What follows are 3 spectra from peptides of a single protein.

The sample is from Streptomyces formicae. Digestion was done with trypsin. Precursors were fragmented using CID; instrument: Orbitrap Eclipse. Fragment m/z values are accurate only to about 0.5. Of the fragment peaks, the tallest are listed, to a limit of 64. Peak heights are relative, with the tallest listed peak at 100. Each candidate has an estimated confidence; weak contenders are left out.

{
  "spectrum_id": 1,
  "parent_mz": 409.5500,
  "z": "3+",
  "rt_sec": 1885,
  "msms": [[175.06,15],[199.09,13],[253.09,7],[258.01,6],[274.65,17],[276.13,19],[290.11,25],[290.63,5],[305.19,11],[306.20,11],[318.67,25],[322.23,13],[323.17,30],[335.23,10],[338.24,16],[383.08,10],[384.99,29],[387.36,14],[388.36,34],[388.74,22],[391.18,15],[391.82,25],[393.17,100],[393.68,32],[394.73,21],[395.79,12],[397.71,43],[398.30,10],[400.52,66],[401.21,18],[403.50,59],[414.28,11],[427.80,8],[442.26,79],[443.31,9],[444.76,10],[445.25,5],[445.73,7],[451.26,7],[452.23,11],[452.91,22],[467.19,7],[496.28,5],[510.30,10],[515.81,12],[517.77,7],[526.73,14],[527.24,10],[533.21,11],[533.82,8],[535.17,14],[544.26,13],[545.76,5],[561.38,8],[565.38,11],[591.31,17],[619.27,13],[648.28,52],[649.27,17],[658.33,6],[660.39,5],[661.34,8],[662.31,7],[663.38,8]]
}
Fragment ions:
ion	m/z
y1	175.06
y4	591.31
y5	648.28
y6^2	393.17
b1	442.26
b2^2	290.11
b3^2	318.67
b6^2	526.73
b2-18	561.38
a1	414.28
p-18^3	403.50
b1+i	443.31
y5+i	649.27
Suggested sequence: (+304.21)-HHGWTER 0.90

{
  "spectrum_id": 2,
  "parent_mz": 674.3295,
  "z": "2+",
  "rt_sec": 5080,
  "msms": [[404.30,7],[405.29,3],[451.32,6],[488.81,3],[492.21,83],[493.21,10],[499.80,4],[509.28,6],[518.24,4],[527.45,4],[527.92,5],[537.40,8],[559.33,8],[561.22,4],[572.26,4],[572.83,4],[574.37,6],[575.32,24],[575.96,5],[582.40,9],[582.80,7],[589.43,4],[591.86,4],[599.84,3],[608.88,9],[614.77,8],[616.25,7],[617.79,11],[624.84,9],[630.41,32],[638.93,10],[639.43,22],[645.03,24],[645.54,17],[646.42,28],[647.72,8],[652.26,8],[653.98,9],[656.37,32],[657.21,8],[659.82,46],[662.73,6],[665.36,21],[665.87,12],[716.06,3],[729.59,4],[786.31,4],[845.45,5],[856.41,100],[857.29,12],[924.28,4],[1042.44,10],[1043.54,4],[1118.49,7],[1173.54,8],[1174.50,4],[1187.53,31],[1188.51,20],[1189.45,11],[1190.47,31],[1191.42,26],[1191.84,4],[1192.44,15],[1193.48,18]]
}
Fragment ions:
ion	m/z
y3	492.21
b2	509.28
b5	856.41
b6	1042.44
b7	1173.54
a3	582.40
p-18^2	665.36
y3+i	493.21
b5+i	857.29
b6+i	1043.54
b7+i	1174.50
Suggested sequence: (+304.21)-GFTMDWMR 0.95

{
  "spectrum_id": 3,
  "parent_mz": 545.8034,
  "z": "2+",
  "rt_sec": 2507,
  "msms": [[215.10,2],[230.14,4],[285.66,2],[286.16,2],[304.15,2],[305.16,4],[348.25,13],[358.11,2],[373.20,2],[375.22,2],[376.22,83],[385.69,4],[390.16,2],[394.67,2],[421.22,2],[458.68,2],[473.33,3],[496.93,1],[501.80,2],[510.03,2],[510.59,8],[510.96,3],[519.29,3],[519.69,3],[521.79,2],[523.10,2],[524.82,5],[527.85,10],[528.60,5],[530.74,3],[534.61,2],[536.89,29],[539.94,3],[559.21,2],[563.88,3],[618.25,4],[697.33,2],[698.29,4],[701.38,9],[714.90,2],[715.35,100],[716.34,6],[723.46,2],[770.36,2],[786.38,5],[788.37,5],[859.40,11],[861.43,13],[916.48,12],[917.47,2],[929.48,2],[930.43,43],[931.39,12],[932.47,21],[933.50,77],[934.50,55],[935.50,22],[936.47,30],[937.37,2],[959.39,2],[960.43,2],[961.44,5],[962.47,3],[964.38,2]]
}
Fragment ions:
ion	m/z
y4	390.16
y6	618.25
y7	715.35
b1	376.22
b2	473.33
b4	701.38
b5	788.37
b6	859.40
b7	916.48
y2-17	215.10
y3-17	286.16
y4-17	373.20
y7-18	697.33
y7-17	698.29
b5-18	770.36
a1	348.25
p-18^2	536.89
y7+i	716.34
b7+i	917.47
Suggested sequence: (+304.21)-APPMSAGR 0.99

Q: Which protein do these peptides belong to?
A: N-acetylmuramoyl-L-alanine amidase domain-containing protein (KY5_5376c, A0A291QFY1).

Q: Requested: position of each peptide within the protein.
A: APPMSAGR (2-9), HHGWTER (158-164), GFTMDWMR (181-188).

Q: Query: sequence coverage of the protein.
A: Residues covered: 23; residues in the protein: 196; coverage: 12%.